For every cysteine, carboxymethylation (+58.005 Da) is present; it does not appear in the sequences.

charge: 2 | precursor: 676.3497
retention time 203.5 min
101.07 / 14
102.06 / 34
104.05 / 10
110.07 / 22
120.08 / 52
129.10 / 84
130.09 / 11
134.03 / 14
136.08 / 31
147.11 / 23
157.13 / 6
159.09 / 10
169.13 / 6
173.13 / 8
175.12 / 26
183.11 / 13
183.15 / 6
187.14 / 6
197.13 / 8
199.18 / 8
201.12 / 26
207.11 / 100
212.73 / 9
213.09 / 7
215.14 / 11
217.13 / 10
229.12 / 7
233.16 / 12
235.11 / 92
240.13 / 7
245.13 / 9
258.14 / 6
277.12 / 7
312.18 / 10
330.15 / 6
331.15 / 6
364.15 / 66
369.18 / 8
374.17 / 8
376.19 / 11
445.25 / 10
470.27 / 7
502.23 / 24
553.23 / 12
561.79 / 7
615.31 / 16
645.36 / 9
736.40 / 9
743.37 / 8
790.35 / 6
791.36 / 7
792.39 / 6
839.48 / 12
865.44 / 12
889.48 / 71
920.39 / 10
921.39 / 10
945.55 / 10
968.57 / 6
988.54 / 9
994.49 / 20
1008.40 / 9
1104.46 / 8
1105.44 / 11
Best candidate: SFEVPFEQIQK
Reliability: firm, 99%
Formula: C63H94N14O19 | Calculated monoisotopic mass: 1350.6820 Da | Share of listed intensity explained: 64% | Backbone bonds with an ion: 5 of 10 | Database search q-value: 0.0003 | Precursor neutral mass: 1350.685 Da | Termini: one end was not made by the enzyme
Peak identities:
m/z 147.11: y1
m/z 645.36: y5
m/z 889.48: y7
m/z 445.25: y7++
m/z 988.54: y8
m/z 235.11: b2
m/z 364.15: b3
m/z 129.10: y1-H2O
m/z 130.09: y1-NH3
m/z 258.14: y2-NH3
m/z 207.11: a2
m/z 169.13: int(VP-CO)
m/z 197.13: int(VP)
m/z 201.12: int(EV-CO)
m/z 217.13: int(PF-CO)
m/z 229.12: int(EV)
m/z 245.13: int(PF)
m/z 277.12: int(FE)
m/z 374.17: int(PFE)
m/z 376.19: int(FEV)
m/z 502.23: int(PFEQ)
m/z 615.31: int(PFEQI)
m/z 743.37: int(PFEQIQ)
m/z 101.07: immonium Q
m/z 102.06: immonium E
m/z 120.08: immonium F

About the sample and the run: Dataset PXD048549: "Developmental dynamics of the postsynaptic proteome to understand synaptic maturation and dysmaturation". Organisms in this study: Callithrix jacchus and Mus musculus. Conditions of this sample: health: normal; time: adult; extract: postsynaptic density fraction. The peptides result from digestion with trypsin. Fragment spectra were generated by HCD and measured on Q Exactive HF-X.